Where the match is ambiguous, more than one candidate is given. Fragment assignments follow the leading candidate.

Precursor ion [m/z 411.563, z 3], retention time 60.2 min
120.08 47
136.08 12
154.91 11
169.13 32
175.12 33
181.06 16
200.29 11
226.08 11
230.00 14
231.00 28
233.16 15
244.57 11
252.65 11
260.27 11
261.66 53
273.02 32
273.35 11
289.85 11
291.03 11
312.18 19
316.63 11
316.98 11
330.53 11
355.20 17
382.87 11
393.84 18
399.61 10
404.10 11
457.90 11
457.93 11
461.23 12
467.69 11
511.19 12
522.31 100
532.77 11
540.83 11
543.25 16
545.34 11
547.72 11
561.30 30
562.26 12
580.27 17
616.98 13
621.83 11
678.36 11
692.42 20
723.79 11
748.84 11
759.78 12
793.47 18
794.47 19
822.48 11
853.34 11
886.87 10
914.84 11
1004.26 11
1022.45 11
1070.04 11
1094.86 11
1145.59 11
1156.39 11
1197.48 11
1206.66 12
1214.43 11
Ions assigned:
| m/z | ion |
|---|---|
| 175.12 | y1 |
| 226.08 | b2-H2O |
| 261.66 | y4^2 |
| 312.18 | y2 |
| 330.53 | y9^3 |
| 355.20 | int. PVTG |
| 522.31 | y4 |
| 580.27 | b6-H2O |
| 692.42 | y6 |
| 793.47 | y7 |
| 794.47 | y7 13C |
First choice: QDPVTGLPLHR
Conf.: 99%
Bond coverage: 6 of 10
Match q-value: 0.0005
Source protein: EF-hand domain-containing protein (CHLRE_01g034550v5, A0A2K3E6Z0)
Location: 80-90
Protein's organism: Chlamydomonas reinhardtii
Precursor neutral mass: 1231.667 Da
Order not shown by the fragments: Q1-D2, P3-V4, G6-L7, P8-L9

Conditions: Derived from Chlamydomonas reinhardtii. Sample conditions: material: soluble secretome of mating gametes; extract: SDS-PAGE gel slice, tryptic digest. The digesting enzyme was trypsin. Measured on Orbitrap Fusion.